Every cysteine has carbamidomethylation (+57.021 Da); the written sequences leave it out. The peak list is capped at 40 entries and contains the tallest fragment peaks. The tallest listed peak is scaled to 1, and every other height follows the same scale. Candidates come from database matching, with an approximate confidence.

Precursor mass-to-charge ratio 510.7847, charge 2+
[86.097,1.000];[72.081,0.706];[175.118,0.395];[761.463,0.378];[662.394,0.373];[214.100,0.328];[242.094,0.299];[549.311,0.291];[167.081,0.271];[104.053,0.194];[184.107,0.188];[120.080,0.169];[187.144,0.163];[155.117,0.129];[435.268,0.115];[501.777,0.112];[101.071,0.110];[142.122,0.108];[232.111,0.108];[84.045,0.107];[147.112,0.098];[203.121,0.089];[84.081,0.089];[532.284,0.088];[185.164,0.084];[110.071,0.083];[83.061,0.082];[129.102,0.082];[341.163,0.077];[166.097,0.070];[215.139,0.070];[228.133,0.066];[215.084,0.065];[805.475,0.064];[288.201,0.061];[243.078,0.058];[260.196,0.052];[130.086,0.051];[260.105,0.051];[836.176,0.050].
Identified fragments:
72.081: imm V
84.045: imm Q-NH3
86.097: imm L/I
101.071: a1+
104.053: imm M
120.080: imm F
175.118: y1+
228.133: LN internal
232.111: a2+
242.094: b2-H2O+
243.078: b2-NH3+
260.105: b2+
288.201: y2+
341.163: b3-H2O+
435.268: y3+
501.777: precursor-H2O++
532.284: y4-NH3+
549.311: y4+
662.394: y5+
761.463: y6+
Best hit: QMVLNFLR [confident]
Chemical formula: C46H77N13O11S | Precursor error: -3.7 ppm | Bonds covered: 6 of 7 | Protein: Nicotinate-nucleotide--dimethylbenzimidazole phosphoribosyltransferase (cobT, A0A0K2GCC8) | Protein positions: 86-93 | Taxon: Nitrospira moscoviensis | Order taken from the database: Q1-M2

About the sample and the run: Sample origin: Nitrospira moscoviensis. The sample: run type: fraction series; strain: M-1; genome: NZ_CP011801.1; material: cells; medium: NOB mineral salts medium with nitrite; setting: membrane bioreactor, steady state; extract: soluble protein fraction, high pH reversed-phase fractionated; fraction: high pH fraction 8. Cleaved with trypsin. Recorded on Q Exactive.